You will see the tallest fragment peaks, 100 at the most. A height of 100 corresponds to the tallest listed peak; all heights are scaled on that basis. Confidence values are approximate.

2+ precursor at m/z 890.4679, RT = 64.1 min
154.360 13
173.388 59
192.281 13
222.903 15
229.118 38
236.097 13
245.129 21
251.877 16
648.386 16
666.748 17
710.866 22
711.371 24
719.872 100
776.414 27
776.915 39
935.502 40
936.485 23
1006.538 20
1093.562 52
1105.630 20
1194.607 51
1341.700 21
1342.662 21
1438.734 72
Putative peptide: VELPFTSASAEFNVLR, 99%
PTMs: none | Formula: C81H126N20O25 | Precursor mass error: +0.5 ppm | Share of listed intensity explained: 72% | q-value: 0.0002 | Observed mass: 1778.921 Da
Annotated peaks:
229.118 → b2
245.129 → internal PF
648.386 → y5
710.866 → y13-H2O(2+)
711.371 → y13-H2O(2+) iso1
719.872 → y13(2+)
776.414 → y14(2+)
776.915 → y14(2+) iso1
935.502 → y8
1006.538 → y9
1093.562 → y10
1194.607 → y11
1341.700 → y12
1438.734 → y13

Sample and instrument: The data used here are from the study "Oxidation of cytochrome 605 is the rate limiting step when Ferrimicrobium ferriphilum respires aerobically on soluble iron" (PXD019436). The sample was obtained from Ferrimicrobium acidiphilum DSM 19497. Conditions of this sample: run type: fraction series; strain: DSM 19497; material: cells; fraction: basic reverse phase fraction 01. The protease here was trypsin. The measurements used Orbitrap Fusion as the mass spectrometer and HCD for fragmentation.